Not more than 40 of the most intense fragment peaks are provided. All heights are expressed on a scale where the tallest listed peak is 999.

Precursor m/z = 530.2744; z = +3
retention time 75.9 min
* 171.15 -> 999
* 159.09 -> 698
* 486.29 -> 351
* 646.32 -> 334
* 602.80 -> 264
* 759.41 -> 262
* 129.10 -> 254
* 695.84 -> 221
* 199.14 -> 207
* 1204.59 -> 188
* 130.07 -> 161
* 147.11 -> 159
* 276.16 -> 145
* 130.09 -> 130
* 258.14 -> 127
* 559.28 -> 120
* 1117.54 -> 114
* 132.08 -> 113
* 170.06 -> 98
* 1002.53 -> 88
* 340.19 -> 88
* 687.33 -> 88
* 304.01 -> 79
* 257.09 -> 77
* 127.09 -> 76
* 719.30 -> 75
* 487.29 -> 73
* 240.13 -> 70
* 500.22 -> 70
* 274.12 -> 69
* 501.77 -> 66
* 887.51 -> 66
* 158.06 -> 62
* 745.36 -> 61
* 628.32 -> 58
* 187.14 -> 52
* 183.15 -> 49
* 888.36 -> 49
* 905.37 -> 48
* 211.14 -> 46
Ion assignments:
- y1 +K, 147.11
- y2 +E, 276.16
- y4 +PL, 486.29
- y5 +C(cam), 646.32
- y6 +I, 759.41
- y8 +DK, 1002.53
- y8++, 501.77
- y9++ +D, 559.28
- y10 +S, 1204.59
- y10++, 602.80
- y11++ +W, 695.84
- b2 +VV, 199.14
- y1-H2O, 129.10
- y1-NH3, 130.09
- y2-H2O, 258.14
- y5-H2O, 628.32
- y11-NH3++, 687.33
- a2, 171.15
- int PL-CO, 183.15
- int PL, 211.14
- int WS, 274.12
- int PLE, 340.19
- int C(cam)PLE, 500.22
- W immonium, 159.09
ID: VVWSDDKIC(cam)PLEK [very strong]
Modifications: carbamidomethylation on C9
Molecular formula: C71H113N17O22S
Theoretical neutral mass: 1587.7967 Da
Error: +2.9 ppm
Bond coverage: 9 of 12
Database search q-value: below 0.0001
Protein: DnaJ domain-containing protein (HCBAA847_1001, A0AAI8MMX9)
Species: Helicobacter cinaedi
Precursor neutral mass: 1587.801 Da

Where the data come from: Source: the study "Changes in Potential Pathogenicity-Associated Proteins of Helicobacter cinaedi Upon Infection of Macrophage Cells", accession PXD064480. The sample was taken from Helicobacter cinaedi CCUG 18818 = ATCC BAA-847. Experimental condition: strain: ATCC BAA-847. The digesting enzyme was trypsin. The data come from Q Exactive HF.